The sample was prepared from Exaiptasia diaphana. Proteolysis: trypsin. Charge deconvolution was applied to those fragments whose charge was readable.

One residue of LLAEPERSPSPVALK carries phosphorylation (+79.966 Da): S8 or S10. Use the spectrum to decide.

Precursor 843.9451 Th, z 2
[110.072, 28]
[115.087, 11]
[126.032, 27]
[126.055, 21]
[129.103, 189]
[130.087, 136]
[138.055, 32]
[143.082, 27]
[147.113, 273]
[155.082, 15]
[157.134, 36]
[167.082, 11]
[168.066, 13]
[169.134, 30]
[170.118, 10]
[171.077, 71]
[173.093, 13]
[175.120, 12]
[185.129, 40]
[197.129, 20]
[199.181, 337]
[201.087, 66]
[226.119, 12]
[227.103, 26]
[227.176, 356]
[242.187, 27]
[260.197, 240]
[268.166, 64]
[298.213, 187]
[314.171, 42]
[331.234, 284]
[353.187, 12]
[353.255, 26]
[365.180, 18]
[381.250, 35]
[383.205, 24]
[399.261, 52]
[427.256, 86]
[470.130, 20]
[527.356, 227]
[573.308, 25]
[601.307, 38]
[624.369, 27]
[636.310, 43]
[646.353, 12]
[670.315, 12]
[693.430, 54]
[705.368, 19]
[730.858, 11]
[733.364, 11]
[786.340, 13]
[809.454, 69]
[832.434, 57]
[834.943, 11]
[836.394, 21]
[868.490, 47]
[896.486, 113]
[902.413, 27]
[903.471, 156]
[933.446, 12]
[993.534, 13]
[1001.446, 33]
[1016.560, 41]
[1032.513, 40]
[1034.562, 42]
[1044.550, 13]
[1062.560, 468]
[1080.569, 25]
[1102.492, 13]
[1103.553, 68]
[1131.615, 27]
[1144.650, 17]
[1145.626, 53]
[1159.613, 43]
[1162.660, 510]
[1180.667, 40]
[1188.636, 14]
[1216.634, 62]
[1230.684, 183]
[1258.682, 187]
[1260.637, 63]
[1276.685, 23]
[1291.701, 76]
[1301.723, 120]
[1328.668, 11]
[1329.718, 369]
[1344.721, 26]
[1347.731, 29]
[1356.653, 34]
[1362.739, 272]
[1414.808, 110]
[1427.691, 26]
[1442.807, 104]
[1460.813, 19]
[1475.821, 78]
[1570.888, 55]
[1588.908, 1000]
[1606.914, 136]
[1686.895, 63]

The modification sits at S10, so the peptide is LLAEPERSPS(ph)PVALK. The observation of b8 at 896.486 and b9 at 993.534 is consistent with S10 and inconsistent with S8.

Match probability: 99%
Peak labels: y1-H2O at 129.10, y1-NH3 at 130.09, y1 at 147.11, internal LA-CO at 157.13, internal PV-CO at 169.13, internal AE-CO at 173.09, internal LA at 185.13, internal PV at 197.13, a2 at 199.18, internal AE at 201.09, internal EP at 227.10, b2 at 227.18, y2-H2O at 242.19, y2 at 260.20, internal PVA at 268.17, b3 at 298.21, internal LAE at 314.17, y3 at 331.23, internal PVAL at 381.25, internal PER at 383.21, a4 at 399.26, b4 at 427.26, y5 at 527.36, y12-H3PO4++ at 646.35, b12-NH3++ at 670.32, y7-H3PO4 at 693.43, y13++ at 730.86, b7 at 809.45, p-H2O++ at 834.94, a8 at 868.49, b8 at 896.49, b9 at 993.53, b10-H3PO4 at 1062.56, b11-H3PO4 at 1159.61, y11-H3PO4 at 1162.66, b12-H3PO4 at 1258.68, y11 at 1260.64, y12-H3PO4 at 1291.70, a12 at 1328.67, b13-H3PO4 at 1329.72, b12 at 1356.65, y13-H3PO4 at 1362.74, b13 at 1427.69, b14-H3PO4 at 1442.81, y14-H3PO4 at 1475.82, p at 1686.90